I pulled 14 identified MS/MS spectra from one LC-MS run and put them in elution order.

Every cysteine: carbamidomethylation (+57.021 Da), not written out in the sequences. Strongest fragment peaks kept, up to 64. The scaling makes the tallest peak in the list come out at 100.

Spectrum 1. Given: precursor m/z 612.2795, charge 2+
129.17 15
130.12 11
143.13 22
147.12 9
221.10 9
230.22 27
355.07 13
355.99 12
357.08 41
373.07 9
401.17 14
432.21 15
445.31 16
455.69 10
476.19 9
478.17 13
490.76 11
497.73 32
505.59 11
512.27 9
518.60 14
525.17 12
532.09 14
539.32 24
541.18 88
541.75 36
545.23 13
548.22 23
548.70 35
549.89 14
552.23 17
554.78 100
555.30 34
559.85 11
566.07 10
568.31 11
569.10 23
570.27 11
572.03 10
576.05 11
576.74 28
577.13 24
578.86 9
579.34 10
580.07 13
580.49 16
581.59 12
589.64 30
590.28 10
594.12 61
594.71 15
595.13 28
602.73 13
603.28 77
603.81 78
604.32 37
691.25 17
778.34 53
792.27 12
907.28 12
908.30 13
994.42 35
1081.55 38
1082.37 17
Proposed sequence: AASSESSGDREK
Match confidence: almost certain, 99%
What each peak is: 147.12 -> y1; 432.21 -> y3; 691.25 -> y6; 778.34 -> y7; 907.28 -> y8; 994.42 -> y9; 497.73 -> y9++; 1081.55 -> y10; 541.18 -> y10++; 576.74 -> y11++; 143.13 -> b2; 230.22 -> b3; 792.27 -> b9; 129.17 -> y1-H2O; 603.28 -> parent-H2O++; 1082.37 -> y10 iso1

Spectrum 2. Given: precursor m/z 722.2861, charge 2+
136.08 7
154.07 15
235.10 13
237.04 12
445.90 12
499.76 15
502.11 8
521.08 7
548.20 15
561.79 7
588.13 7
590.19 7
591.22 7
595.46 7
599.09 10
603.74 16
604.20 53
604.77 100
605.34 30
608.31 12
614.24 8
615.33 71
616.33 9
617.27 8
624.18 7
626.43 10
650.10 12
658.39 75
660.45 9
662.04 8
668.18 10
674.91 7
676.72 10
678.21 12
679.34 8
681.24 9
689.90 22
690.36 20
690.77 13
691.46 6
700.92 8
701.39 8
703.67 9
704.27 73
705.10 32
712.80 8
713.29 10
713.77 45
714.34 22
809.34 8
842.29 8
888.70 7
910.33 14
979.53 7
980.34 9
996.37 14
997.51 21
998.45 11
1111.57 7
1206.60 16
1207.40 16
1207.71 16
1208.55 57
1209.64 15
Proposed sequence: CSGCHSYQESTK
Match confidence: highly likely, 90%
What each peak is: 842.29 -> y7; 979.53 -> y8; 980.34 -> b8; 599.09 -> y10++ or b10++; 713.77 -> parent-H2O++; 136.08 -> imm(Y)

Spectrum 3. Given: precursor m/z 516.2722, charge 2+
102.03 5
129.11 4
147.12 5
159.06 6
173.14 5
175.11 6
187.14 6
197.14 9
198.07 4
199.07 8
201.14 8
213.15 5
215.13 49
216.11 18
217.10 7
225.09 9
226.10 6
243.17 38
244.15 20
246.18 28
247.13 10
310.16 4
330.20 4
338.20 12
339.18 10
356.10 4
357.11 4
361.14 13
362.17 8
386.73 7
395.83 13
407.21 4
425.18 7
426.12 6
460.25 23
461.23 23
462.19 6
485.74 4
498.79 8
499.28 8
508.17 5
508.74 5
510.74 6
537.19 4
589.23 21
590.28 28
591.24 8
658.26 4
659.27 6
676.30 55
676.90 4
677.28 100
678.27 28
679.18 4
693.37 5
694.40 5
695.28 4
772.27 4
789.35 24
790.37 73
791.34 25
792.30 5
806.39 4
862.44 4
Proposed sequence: ELLSEVDAR
Match confidence: almost certain, 99%
What each peak is: 175.11 -> y1; 246.18 -> y2; 361.14 -> y3; 460.25 -> y4; 589.23 -> y5; 676.30 -> y6; 789.35 -> y7; 243.17 -> b2; 356.10 -> b3; 658.26 -> y6-H2O; 659.27 -> y6-NH3; 225.09 -> b2-H2O; 338.20 -> b3-H2O; 425.18 -> b4-H2O; 102.03 -> a1; 215.13 -> a2

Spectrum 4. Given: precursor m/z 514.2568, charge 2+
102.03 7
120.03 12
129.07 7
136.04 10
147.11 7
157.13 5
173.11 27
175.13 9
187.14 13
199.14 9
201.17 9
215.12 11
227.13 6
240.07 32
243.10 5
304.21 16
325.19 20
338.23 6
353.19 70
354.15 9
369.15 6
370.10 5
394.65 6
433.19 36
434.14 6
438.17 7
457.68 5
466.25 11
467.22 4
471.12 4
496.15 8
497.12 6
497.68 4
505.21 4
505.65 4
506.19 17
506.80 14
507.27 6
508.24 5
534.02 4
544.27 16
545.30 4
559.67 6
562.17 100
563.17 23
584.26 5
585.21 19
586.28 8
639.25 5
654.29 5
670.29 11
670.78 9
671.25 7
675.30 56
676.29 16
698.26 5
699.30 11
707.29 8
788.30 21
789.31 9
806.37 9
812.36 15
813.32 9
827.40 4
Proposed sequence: [-17.0265]-QQLLEEER
Match confidence: almost certain, 99%
What each peak is: 175.13 -> y1; 304.21 -> y2; 433.19 -> y3; 562.17 -> y4; 675.30 -> y5; 338.23 -> y5++; 788.30 -> y6; 394.65 -> y6++; 240.07 -> b2; 353.19 -> b3; 466.25 -> b4; 157.13 -> y1-H2O; 544.27 -> y4-H2O; 707.29 -> b6-NH3; 325.19 -> a3; 505.21 -> parent-H2O++; 354.15 -> b3 iso1; 434.14 -> y3 iso1; 467.22 -> b4 iso1; 545.30 -> y4-H2O iso1; 563.17 -> y4 iso1; 676.29 -> y5 iso1; 789.31 -> y6 iso1

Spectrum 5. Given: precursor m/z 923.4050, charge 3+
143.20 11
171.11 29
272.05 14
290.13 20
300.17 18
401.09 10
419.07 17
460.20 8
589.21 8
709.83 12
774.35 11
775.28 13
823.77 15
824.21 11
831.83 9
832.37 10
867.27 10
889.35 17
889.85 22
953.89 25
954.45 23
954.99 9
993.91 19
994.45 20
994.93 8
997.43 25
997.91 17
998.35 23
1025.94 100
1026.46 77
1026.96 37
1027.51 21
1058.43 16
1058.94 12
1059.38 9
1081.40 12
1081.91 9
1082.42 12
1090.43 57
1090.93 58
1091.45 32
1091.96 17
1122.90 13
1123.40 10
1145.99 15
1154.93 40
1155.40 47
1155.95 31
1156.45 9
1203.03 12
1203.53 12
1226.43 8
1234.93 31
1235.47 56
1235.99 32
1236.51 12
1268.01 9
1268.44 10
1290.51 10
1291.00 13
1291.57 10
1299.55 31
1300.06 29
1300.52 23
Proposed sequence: AVECEEGSEDDESLREM[+15.9949]VELAAQR
Match confidence: highly likely, 90%
What each peak is: 709.83 -> y12++; 774.35 -> y13++; 832.37 -> y14++; 889.85 -> y15++; 953.89 -> y16++; 997.43 -> y17++; 1025.94 -> y18++; 1090.93 -> y19++; 1155.40 -> y20++; 1235.47 -> y21++; 1299.55 -> y22++; 171.11 -> b2; 300.17 -> b3; 460.20 -> b4; 589.21 -> b5; 775.28 -> b7; 143.20 -> a2; 272.05 -> a3

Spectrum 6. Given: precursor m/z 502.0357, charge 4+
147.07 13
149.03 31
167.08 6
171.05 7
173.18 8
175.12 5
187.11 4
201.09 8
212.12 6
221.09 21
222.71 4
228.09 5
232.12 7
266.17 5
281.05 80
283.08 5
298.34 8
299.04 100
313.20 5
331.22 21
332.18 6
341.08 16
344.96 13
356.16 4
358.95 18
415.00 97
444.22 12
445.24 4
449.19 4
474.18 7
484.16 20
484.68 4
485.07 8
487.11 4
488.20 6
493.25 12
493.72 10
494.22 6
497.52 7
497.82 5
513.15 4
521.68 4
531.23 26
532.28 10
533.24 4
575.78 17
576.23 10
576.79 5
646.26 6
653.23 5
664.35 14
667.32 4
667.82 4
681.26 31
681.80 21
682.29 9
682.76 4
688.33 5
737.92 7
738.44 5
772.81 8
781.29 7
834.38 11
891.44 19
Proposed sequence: DSDKRPPLGLAPGGLSLVGR
Match confidence: almost certain, 99%
What each peak is: 232.12 -> y2; 331.22 -> y3; 444.22 -> y4; 531.23 -> y5; 484.16 -> b9++; 575.78 -> b11++; 681.26 -> b14++; 737.92 -> b15++; 891.44 -> b8-H2O; 445.24 -> y4 iso1; 532.28 -> y5 iso1

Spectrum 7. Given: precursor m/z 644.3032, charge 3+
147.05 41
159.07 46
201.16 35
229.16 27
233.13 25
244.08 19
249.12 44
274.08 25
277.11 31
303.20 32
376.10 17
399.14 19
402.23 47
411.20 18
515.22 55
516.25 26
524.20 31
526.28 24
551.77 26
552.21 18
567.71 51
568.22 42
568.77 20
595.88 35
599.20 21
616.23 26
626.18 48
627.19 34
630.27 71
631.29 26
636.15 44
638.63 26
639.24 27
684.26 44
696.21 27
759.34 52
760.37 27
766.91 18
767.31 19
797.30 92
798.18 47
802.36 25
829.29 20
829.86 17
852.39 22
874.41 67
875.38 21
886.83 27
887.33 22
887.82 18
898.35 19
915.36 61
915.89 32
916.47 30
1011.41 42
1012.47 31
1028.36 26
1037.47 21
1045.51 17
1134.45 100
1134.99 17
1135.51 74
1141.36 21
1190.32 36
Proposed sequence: TGDSWHIPYDEDLVQR
Match confidence: almost certain, 99%
What each peak is: 303.20 -> y2; 402.23 -> y3; 515.22 -> y4; 630.27 -> y5; 759.34 -> y6; 874.41 -> y7; 1037.47 -> y8; 1134.45 -> y9; 567.71 -> y9++; 524.20 -> y12+++; 829.29 -> y13++; 886.83 -> y14++; 915.36 -> y15++; 274.08 -> b3; 684.26 -> b6; 797.30 -> b7; 399.14 -> b7++; 638.63 -> parent-H2O+++; 631.29 -> y5 iso1; 760.37 -> y6 iso1; 798.18 -> b7 iso1; 875.38 -> y7 iso1

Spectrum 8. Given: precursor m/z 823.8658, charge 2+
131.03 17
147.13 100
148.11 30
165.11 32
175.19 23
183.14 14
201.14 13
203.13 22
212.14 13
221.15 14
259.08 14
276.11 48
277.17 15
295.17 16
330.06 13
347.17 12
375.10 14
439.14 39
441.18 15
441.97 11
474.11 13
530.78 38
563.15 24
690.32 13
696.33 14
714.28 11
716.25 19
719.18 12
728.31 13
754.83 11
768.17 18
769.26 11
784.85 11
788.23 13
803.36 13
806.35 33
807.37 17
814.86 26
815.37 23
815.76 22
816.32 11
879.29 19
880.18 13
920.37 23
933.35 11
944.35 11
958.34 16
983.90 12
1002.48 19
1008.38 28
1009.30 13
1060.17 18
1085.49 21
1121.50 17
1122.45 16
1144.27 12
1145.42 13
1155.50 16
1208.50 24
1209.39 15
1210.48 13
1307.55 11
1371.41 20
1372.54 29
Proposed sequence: M[+15.9949]QYSLEYFQFM[+15.9949]K
Match confidence: almost certain, 99%
What each peak is: 147.13 -> y1; 441.18 -> y3; 716.25 -> y5; 879.29 -> y6; 1008.38 -> y7; 1121.50 -> y8; 1208.50 -> y9; 439.14 -> b3; 768.17 -> b6; 259.08 -> b2-NH3; 276.11 -> b2 or y2-H2O; 814.86 -> parent-H2O++; 880.18 -> y6 iso1; 1009.30 -> y7 iso1; 1209.39 -> y9 iso1

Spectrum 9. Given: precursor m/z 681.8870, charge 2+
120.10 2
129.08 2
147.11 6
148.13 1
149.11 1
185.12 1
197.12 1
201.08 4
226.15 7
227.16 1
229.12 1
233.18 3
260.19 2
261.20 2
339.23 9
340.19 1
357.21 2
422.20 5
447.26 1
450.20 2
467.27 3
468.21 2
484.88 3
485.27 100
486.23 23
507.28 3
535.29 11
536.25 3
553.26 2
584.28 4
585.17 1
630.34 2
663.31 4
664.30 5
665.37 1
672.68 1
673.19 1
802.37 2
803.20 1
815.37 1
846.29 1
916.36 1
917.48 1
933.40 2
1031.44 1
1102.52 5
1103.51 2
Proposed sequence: FLADTGQLLSAVK
Match confidence: highly likely, 90%
What each peak is: 147.11 -> y1; 630.34 -> y6; 1102.52 -> y11; 507.28 -> y10-H2O++; 233.18 -> a2; 1103.51 -> y11 iso1

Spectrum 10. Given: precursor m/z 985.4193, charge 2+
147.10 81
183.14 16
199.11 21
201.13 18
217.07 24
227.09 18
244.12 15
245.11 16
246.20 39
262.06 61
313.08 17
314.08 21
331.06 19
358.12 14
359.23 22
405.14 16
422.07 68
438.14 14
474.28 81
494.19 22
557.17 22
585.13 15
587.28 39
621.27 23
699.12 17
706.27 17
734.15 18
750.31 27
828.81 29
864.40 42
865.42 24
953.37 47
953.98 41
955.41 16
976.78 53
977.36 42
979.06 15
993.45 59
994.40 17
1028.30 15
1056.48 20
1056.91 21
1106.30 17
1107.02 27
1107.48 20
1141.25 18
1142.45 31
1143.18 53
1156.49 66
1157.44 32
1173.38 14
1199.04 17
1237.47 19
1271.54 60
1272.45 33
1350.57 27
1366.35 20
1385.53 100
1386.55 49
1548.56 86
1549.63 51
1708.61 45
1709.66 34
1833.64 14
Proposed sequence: M[+15.9949]NCYNDYENYIDIVK
Match confidence: almost certain, 99%
What each peak is: 147.10 -> y1; 246.20 -> y2; 359.23 -> y3; 474.28 -> y4; 587.28 -> y5; 750.31 -> y6; 864.40 -> y7; 993.45 -> y8; 1156.49 -> y9; 1271.54 -> y10; 1385.53 -> y11; 1548.56 -> y12; 1708.61 -> y13; 262.06 -> b2; 422.07 -> b3; 585.13 -> b4; 699.12 -> b5; 1106.30 -> b8; 244.12 -> b2-H2O; 245.11 -> b2-NH3; 405.14 -> b3-NH3; 1366.35 -> b10-NH3; 557.17 -> a4; 976.78 -> parent-H2O++; 865.42 -> y7 iso1; 994.40 -> y8 iso1; 1157.44 -> y9 iso1; 1272.45 -> y10 iso1; 1386.55 -> y11 iso1; 1549.63 -> y12 iso1; 1709.66 -> y13 iso1

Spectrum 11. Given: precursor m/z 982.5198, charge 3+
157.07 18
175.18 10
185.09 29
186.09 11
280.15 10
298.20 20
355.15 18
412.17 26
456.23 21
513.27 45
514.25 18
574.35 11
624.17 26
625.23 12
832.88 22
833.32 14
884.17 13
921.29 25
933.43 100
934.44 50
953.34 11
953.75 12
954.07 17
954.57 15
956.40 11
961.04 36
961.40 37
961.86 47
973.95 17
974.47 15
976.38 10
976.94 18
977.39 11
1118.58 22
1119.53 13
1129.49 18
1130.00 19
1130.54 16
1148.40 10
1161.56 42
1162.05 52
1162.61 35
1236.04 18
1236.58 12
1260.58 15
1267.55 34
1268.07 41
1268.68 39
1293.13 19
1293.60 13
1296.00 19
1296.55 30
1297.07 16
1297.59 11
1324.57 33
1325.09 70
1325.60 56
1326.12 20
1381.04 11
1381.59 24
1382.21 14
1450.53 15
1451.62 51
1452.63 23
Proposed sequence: SPLGGPDPAELLLM[+15.9949]GSYLGKPGPPEPALR
Match confidence: highly likely, 90%
What each peak is: 175.18 -> y1; 456.23 -> y4; 933.43 -> y9; 1118.58 -> y11; 956.40 -> y18++; 1162.05 -> y22++; 1268.07 -> y24++; 1296.55 -> y25++; 1325.09 -> y26++; 1381.59 -> y27++; 953.75 -> y28+++; 185.09 -> b2; 298.20 -> b3; 355.15 -> b4; 412.17 -> b5; 624.17 -> b7; 574.35 -> b12++; 1260.58 -> b13; 280.15 -> b3-H2O; 1129.49 -> b12-H2O; 1236.58 -> b25-H2O++; 157.07 -> a2 or y1-H2O; 921.29 -> b10 or y27+++; 625.23 -> b7 iso1; 934.44 -> y9 iso1; 1119.53 -> y11 iso1

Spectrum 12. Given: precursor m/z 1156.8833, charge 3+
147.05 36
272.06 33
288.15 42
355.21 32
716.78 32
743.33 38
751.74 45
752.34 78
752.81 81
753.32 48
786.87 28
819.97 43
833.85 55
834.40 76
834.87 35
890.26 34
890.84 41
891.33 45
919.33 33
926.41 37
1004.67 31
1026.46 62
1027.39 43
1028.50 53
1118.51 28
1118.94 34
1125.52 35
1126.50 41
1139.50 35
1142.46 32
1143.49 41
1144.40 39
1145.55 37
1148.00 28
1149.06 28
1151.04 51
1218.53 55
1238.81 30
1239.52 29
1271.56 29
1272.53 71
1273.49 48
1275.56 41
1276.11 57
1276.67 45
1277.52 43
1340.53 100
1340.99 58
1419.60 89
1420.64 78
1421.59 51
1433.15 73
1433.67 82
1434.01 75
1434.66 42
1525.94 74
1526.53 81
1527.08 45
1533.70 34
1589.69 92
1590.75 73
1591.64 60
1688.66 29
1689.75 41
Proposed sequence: AFSLGQWEDSLEVSSFCSEALVTCAALTHPR
Match confidence: highly likely, 90%
What each peak is: 272.06 -> y2; 1026.46 -> y9; 1125.52 -> y10; 1238.81 -> y11; 1118.51 -> y20++; 1218.53 -> y22++; 1275.56 -> y23++; 1340.53 -> y24++; 1433.15 -> y25++; 919.33 -> b8; 1272.53 -> b23++; 1525.94 -> y27++ or y14; 1151.04 -> parent-H2O+++; 1027.39 -> y9 iso1

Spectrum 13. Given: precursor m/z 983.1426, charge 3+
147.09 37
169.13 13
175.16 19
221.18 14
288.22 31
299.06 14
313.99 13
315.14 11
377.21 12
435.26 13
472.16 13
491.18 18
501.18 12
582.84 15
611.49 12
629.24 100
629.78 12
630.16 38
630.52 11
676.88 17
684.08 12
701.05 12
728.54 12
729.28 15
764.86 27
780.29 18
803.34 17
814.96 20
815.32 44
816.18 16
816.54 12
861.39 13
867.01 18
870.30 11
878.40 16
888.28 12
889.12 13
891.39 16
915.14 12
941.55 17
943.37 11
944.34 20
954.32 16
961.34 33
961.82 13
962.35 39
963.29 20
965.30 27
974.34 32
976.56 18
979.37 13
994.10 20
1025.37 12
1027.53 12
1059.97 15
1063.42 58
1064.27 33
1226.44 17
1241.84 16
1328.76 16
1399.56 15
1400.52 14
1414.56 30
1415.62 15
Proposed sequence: LEDINDNFPVFTQSTYTFSVPEDIR
Match confidence: highly likely, 90%
What each peak is: 175.16 -> y1; 288.22 -> y2; 629.24 -> y5; 815.32 -> y7; 962.35 -> y8; 1063.42 -> y9; 1226.44 -> y10; 1414.56 -> y12; 994.10 -> y17++; 961.34 -> b8; 861.39 -> b15++; 943.37 -> b16++ or b8-H2O; 944.34 -> b8-NH3 or y8-H2O; 816.18 -> y7 iso1; 963.29 -> y8 iso1; 1064.27 -> y9 iso1; 1415.62 -> y12 iso1

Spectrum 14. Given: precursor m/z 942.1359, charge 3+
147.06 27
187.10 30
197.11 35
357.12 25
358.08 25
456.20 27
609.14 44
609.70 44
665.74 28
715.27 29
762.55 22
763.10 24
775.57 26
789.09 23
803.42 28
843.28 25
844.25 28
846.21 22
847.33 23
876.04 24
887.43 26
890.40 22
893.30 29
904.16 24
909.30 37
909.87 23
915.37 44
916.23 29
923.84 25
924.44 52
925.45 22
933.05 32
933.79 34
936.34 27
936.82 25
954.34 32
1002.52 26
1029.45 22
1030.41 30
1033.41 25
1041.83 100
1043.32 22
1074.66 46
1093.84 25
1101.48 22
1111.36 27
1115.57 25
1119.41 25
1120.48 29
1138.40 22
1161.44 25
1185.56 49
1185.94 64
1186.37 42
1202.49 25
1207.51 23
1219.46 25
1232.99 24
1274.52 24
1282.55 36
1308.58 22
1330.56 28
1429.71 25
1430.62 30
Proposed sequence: [-17.0265]-QVFSESKDEIALVLYGTDGTDNALAGK
Match confidence: highly likely, 90%
What each peak is: 147.06 -> y1; 846.21 -> y9; 1119.41 -> y12; 1282.55 -> y13; 1033.41 -> b9; 609.70 -> b11++; 1330.56 -> b12; 665.74 -> b12++; 1429.71 -> b13; 715.27 -> b13++; 1219.46 -> b23++; 187.10 -> y2-NH3; 1101.48 -> y12-H2O; 763.10 -> b14-H2O++; 887.43 -> b8-NH3 or y18-H2O++; 936.34 -> parent-H2O+++

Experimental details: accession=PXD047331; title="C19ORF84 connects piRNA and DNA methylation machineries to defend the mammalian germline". Source organism: Mus musculus. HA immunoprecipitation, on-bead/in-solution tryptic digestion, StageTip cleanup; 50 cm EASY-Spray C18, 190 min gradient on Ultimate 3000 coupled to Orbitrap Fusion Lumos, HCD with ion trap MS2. Protease: trypsin. Run on Orbitrap Fusion Lumos, fragmented with HCD. Fragment tolerance: 0.5 m/z.